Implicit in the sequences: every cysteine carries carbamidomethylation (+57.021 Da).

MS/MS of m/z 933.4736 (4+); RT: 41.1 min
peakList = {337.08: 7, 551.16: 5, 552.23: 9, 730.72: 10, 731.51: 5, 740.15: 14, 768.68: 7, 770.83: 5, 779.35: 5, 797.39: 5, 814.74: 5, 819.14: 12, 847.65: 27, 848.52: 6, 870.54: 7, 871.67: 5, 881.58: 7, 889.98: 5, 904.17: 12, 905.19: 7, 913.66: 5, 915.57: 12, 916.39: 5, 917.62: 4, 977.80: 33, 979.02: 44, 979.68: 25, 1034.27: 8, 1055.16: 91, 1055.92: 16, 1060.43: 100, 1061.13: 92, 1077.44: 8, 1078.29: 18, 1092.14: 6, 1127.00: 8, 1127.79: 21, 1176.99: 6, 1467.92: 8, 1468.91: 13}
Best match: QPQSQPMPVEEQVVSIFLGTGGHLDSVPVEDVRR
P(correct): 0.90
Alternative assignments: n/a
Molecular formula: C162H260N46O53S
Calculated mass: 3729.8785 Da
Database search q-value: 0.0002
Species: Mycobacterium tuberculosis
Measured neutral mass: 3729.865 Da
Stretches of unproven order: Q1-Q5, P6-M7, P8-V9, E10-Q12, G21-V27, P28-R34
Matched peaks: 337.08: b3-NH3+, 551.16: b5-H2O+, 552.23: b5-NH3+, 740.15: y13++ or b13++, 768.68: y14++, 779.35: b7-H2O+, 797.39: b7+, 819.14: y15++, 847.65: y16++, 870.54: y7+, 871.67: y7+ isotope, 904.17: y17++, 913.66: y25+++, 977.80: y18++, 979.02: y27+++, 1034.27: y19++, 1055.16: y29+++, 1077.44: y20++, 1176.99: y22++, 1467.92: y27++

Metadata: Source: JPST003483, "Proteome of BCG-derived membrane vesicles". The sample was prepared from Mycobacterium tuberculosis variant bovis BCG. Recorded for this sample: strain: BCG; material: membrane vesicles; extract: SDS-PAGE in-gel tryptic digest. Digest: trypsin. Acquired on LTQ Orbitrap Velos Pro. Fragment tolerance: 0.5 m/z.